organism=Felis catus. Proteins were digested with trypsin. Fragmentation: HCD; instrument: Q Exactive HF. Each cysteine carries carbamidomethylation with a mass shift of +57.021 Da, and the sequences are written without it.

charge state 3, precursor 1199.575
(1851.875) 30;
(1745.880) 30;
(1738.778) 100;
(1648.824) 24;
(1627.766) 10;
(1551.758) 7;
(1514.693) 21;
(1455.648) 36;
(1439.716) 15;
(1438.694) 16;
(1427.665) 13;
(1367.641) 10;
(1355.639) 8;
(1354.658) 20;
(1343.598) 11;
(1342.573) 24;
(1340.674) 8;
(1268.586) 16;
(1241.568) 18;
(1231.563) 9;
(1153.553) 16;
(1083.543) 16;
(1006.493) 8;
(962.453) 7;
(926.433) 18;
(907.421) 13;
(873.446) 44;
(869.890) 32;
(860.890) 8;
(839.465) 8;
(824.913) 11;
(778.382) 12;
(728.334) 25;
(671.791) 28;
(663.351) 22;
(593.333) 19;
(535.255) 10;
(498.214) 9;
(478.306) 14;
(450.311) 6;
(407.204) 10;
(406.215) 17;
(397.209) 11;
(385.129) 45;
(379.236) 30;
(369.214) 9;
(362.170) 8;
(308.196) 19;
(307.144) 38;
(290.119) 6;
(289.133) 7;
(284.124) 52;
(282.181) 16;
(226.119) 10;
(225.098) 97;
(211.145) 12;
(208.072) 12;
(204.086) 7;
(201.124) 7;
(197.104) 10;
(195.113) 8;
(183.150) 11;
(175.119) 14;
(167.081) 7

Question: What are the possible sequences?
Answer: SHCISEVERDELPADLPPLAVDFVEDKEVCK (confident, 99%)

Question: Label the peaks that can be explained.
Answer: [(307.144, "y2 +CK"), (406.215, "y3 +V"), (535.255, "y4 +E"), (663.351, "y5 +K"), (778.382, "y6 +D"), (907.421, "y7 +E"), (1006.493, "y8 +V"), (1153.553, "y9 +F"), (1268.586, "y10 +D"), (1367.641, "y11 +V"), (1438.694, "y12 +A"), (1551.758, "y13 +L"), (1648.824, "y14 +P"), (824.913, "y14^2"), (1745.880, "y15 +P"), (873.446, "y15^2"), (225.098, "b2 +SH"), (385.129, "b3 +C"), (498.214, "b4 +I"), (1342.573, "b11"), (671.791, "b11^2"), (1455.648, "b12 +L"), (728.334, "b12^2"), (1738.778, "b15 +PAD"), (869.890, "b15^2"), (1851.875, "b16 +L"), (926.433, "b16^2"), (289.133, "y2-H2O"), (290.119, "y2-NH3"), (284.124, "b5-H2O^2"), (860.890, "b15-H2O^2"), (197.104, "a2"), (1427.665, "a12"), (183.150, "internal LP-CO"), (195.113, "internal PP"), (201.124, "internal IS"), (211.145, "internal LP"), (282.181, "internal LPA"), (308.196, "internal LPP"), (362.170, "internal VDF"), (379.236, "internal PPLA"), (397.209, "internal LPAD"), (478.306, "internal PPLAV"), (593.333, "internal PPLAVD")]

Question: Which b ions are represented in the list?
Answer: b2, b3, b4, b11, b12, b15 and b16.